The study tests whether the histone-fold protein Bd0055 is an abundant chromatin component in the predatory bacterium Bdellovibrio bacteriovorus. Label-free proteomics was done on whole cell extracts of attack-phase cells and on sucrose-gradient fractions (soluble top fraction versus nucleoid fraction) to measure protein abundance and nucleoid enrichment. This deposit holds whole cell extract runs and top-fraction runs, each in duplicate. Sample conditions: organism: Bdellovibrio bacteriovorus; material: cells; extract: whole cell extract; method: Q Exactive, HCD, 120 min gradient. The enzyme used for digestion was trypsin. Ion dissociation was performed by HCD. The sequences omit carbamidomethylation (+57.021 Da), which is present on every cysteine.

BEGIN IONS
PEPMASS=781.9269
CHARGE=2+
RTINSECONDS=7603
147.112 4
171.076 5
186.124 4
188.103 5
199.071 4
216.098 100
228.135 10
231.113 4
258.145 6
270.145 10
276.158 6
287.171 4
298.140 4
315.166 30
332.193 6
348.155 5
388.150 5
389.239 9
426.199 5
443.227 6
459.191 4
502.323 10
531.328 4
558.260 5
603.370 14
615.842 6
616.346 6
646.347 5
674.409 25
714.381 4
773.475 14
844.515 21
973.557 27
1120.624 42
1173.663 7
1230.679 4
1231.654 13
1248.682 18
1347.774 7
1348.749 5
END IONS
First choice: TNVQFEAVATLLEK (firm, 99%)
Backbone bonds with an ion: 12 of 13
Source protein: Uncharacterized protein (B9G79_04000, A0A1Z3N5P7)
Organism: Bdellovibrio bacteriovorus
Precursor neutral mass: 1561.839 Da
Order not fixed by the main ion series: T1-N2
Interpreted peaks: 147.112 [y1] | 188.103 [a2] | 199.071 [b2-NH3] | 216.098 [b2] | 228.135 [VQ internal] | 258.145 [y2-H2O] | 276.158 [y2] | 287.171 [a3] | 298.140 [b3-NH3] | 315.166 [b3] | 348.155 [FEA internal] | 389.239 [y3] | 426.199 [b4-NH3] | 443.227 [b4] | 502.323 [y4] | 603.370 [y5] | 615.842 [y11-H2O++] | 616.346 [y11-H2O++ iso1] | 674.409 [y6] | 773.475 [y7] | 844.515 [y8] | 973.557 [y9] | 1120.624 [y10] | 1230.679 [y11-H2O] | 1231.654 [y11-NH3] | 1248.682 [y11]